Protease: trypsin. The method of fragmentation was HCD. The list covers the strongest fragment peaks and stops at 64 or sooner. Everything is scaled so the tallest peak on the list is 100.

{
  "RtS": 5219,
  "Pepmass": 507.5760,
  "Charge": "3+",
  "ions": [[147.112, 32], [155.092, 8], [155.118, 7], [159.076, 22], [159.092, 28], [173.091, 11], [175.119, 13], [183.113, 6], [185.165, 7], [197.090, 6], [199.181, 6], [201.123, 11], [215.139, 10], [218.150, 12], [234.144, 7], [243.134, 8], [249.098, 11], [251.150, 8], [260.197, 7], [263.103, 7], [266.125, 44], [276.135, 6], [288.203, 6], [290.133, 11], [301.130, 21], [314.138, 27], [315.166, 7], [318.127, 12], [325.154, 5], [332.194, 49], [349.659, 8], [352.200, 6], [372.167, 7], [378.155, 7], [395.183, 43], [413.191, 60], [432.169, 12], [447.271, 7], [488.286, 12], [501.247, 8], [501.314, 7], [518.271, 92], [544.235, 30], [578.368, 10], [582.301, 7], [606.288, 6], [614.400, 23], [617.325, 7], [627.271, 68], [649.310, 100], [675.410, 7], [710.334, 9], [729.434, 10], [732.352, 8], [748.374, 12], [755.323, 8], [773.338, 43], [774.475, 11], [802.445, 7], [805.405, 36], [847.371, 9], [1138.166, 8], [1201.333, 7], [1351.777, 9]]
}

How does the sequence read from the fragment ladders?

The precursor has m/z 507.5760 and charge 3+, which gives a neutral mass of 1519.706 Da.

y ladder as read from the C-terminus, with water plus a proton (19.018) as the base:
y1 147.112: +128.094 = K
y2 218.150: +71.038 = A
y3 332.194: +114.044 = N
y4 518.271: +186.077 = W
y5 649.310: +131.039 = M
y6 748.374: +99.064 = V
y7 805.405: +57.031 = G
From the end of the y ladder to the whole peptide (MH+): 715.31 = an unassigned stretch

Stepping through the b ions from the N-terminus, beginning from a proton (1.007):
b2 266.125: +265.118 = possibly H + Q (order not shown)
b3 413.191: +147.066 = F
b4 544.235: +131.044 = M
b(n) 773.338: +229.103 = possibly Q + T (order not shown)

Between the cleavages of b 544.235 and y 805.405, by the precursor mass: 172.08 = possibly A + T (order not shown)

Combined: <gap 265.118>FM<gap 172.08>GVMWNAK. These steps give only the mass of each gap.

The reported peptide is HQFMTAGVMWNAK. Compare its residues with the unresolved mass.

HQ weighs 265.117, for the gap of 265.118.
TA weighs 172.085, for the gap of 172.08.
Whole peptide: calculated 1519.706 Da, measured 1519.706.

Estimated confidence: 99%
Ions assigned:
147.112 y1
159.092 imm W
173.091 int. TA
201.123 y2-NH3
218.150 y2
249.098 b2-NH3
266.125 b2
276.135 int. QF
290.133 int. MW-CO
301.130 int. WN
314.138 b5-H2O++
315.166 y3-NH3
318.127 int. MW
325.154 y5++
332.194 y3
349.659 b6-H2O++
372.167 int. WNA
395.183 b3-H2O
413.191 b3
432.169 int. MWN
501.247 y4-NH3
518.271 y4
544.235 b4
627.271 b5-H2O
649.310 y5
748.374 y6
755.323 b7-H2O
773.338 b7
805.405 y7